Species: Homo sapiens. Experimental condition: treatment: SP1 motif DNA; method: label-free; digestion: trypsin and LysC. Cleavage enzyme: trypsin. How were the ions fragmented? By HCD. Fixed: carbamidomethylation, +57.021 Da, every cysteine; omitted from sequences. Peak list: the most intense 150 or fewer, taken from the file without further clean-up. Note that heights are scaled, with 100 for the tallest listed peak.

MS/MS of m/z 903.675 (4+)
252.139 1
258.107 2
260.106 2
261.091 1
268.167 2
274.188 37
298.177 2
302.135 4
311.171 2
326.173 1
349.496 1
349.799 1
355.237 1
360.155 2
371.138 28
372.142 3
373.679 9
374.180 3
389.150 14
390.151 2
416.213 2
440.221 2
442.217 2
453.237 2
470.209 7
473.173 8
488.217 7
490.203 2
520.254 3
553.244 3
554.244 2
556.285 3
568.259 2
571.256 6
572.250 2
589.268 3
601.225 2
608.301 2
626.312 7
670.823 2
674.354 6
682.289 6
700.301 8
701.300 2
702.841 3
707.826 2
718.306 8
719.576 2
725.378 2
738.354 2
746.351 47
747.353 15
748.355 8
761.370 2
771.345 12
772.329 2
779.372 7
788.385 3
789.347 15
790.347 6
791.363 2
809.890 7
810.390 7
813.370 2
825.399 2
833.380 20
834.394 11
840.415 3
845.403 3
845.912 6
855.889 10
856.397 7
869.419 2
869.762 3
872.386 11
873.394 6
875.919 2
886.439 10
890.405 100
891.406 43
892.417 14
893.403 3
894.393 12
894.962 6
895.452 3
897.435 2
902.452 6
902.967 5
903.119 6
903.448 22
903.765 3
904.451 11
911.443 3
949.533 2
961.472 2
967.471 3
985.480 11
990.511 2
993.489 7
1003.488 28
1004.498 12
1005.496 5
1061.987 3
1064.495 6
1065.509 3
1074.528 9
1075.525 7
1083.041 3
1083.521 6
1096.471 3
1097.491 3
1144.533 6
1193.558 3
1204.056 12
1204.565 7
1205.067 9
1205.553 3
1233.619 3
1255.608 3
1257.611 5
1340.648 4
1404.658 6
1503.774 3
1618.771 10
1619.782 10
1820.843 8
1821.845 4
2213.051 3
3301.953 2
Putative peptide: EMQVTEAPVTQEAVN[+0.9840]GHGALEVDMALGSPEMDVR [85%]
Mods: deamidation on N15 | Elemental formula: C150H243N41O56S3 | Bond coverage: 15 of 33 | Protein match: DNA-directed RNA polymerase I subunit RPA34 (POLR1G, O15446) | Residues: 178-211 | Species: Homo sapiens | Order not shown by the fragments: E1-M2, P8-V9, T10-D23, P29-E30, M31-D32, V33-R34
Fragment assignments:
ion	m/z
y2+	274.188
y4+	520.254
y6+	746.351
y6++	373.679
y7+	833.380
y8+	890.405
y9+	1003.488
y10+	1074.528
y11+	1205.553
b2+	261.091
b3+	389.150
b4+	488.217
b5+	589.268
b6+	718.306
b7+	789.347
b9+	985.480
b23++	1204.056
y8-H2O+	872.386
b3-H2O+	371.138
b4-H2O+	470.209
b5-H2O+	571.256
b6-H2O+	700.301
b7-H2O+	771.345
b7-NH3+	772.329
p+++	1204.565
int QE	258.107
int MQ	260.106
int APV	268.167
int PVT	298.177
int TEA	302.135
int PEMD	473.173
int PVTQEA	626.312
b3-H2O+ iso1	372.142
y6++ iso1	374.180
b3+ iso1	390.151
b6-H2O+ iso1	701.300
y6+ iso1	747.353
y6+ iso2	748.355
b7+ iso1	790.347
y8-H2O+ iso1	873.394
y8+ iso1	891.406
y8+ iso2	892.417
y9+ iso1	1004.498
y9+ iso2	1005.496
y10+ iso1	1075.525